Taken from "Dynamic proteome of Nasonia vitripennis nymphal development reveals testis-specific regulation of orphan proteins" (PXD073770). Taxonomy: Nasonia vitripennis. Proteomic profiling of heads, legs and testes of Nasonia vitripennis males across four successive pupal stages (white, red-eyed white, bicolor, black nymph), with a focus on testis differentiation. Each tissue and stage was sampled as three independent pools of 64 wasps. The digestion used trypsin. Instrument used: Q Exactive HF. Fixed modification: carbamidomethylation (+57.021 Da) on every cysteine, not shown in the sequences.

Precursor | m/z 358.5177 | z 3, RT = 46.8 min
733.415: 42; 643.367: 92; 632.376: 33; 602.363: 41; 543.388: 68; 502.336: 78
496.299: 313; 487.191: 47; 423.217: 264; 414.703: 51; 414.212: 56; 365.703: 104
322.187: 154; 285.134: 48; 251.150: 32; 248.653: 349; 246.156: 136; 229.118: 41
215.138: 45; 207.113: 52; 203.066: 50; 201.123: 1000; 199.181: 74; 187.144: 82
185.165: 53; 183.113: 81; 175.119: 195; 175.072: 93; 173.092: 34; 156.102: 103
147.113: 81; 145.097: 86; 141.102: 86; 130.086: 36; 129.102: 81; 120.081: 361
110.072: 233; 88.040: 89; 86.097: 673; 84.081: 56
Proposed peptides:
  DIDSFHLAR - 99%
Molecular formula: C47H72N14O15; Monoisotopic mass: 1072.5302 Da; Intensity explained: 77%; Bond coverage: 6 of 8; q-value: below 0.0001; Protein: Cystathionine beta-synthase (100115316, A0A7M7GAW2); Position in protein: 289-297; Taxon: Nasonia vitripennis; Precursor neutral mass: 1072.531 Da; Order taken from the database: D1-I2, H6-L7
Peak labels:
733.415: 42 [?]; 643.367: 92 [y5]; 632.376: 33 [?]; 602.363: 41 [?]; 543.388: 68 [?]; 502.336: 78 [?]
496.299: 313 [y4]; 487.191: 47 [internal DSFH]; 423.217: 264 [y7++]; 414.703: 51 [?]; 414.212: 56 [y7-H2O++]; 365.703: 104 [y6++]
322.187: 154 [y5++]; 285.134: 48 [internal FH]; 251.150: 32 [internal HL]; 248.653: 349 [y4++]; 246.156: 136 [y2]; 229.118: 41 [b2]
215.138: 45 [?]; 207.113: 52 [?]; 203.066: 50 [internal DS]; 201.123: 1000 [a2]; 199.181: 74 [?]; 187.144: 82 [?]
185.165: 53 [?]; 183.113: 81 [?]; 175.119: 195 [y1]; 175.072: 93 [internal DS-CO]; 173.092: 34 [?]; 156.102: 103 [?]
147.113: 81 [?]; 145.097: 86 [?]; 141.102: 86 [?]; 130.086: 36 [?]; 129.102: 81 [?]; 120.081: 361 [imm. F]
110.072: 233 [imm. H]; 88.040: 89 [a1]; 86.097: 673 [imm. L/I]; 84.081: 56 [?]